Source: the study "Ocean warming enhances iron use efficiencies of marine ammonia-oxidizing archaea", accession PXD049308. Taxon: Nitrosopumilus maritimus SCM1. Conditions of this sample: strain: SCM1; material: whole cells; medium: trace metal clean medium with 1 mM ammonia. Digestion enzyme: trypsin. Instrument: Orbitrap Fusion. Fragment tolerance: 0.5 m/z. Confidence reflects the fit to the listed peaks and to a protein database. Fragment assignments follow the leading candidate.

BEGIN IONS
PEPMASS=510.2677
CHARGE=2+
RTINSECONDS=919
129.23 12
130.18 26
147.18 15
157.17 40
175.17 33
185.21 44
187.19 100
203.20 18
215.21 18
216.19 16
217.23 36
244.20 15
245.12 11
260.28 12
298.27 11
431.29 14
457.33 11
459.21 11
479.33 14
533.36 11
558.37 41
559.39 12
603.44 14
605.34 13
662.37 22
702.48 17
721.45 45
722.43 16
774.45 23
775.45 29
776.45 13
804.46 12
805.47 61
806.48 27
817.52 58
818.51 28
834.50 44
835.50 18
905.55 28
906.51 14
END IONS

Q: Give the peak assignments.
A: 129.23 = y1-18 | 130.18 = y1-17 | 147.18 = y1 | 175.17 = a2 | 185.21 = b2-18 | 203.20 = b2 | 260.28 = y2 | 603.44 = y5 | 702.48 = y6 | 817.52 = y7 | 818.51 = y7 M+1

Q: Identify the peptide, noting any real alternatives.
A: TTDVDEVLK, secure

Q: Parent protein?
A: Replication factor C small subunit (Nmar_0240, A9A308), residues 228 to 236.

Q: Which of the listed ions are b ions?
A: b2.

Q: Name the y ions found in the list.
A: y1, y2, y5, y6 and y7.

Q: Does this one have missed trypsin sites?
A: No, none.